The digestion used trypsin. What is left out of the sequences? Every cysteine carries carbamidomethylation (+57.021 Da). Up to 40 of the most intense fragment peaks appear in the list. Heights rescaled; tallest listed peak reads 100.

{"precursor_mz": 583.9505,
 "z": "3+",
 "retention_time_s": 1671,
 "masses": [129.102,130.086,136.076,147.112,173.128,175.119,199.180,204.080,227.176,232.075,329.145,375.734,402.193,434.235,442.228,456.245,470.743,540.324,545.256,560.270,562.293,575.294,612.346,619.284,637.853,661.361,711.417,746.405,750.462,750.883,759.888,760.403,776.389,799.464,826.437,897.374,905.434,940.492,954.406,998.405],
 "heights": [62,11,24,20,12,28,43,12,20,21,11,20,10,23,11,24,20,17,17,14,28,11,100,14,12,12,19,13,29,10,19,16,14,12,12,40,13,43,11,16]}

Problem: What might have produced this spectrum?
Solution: ACEDKIKEDVQATSR, probability 99%

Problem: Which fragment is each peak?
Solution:
- 175.119: y1+
- 204.080: a2+
- 232.075: b2+
- 434.235: y4+
- 560.270: y14+++
- 562.293: y5+
- 637.853: y11++
- 661.361: y6+
- 750.883: y13-H2O++
- 759.888: y13++
- 776.389: y7+
- 905.434: y8+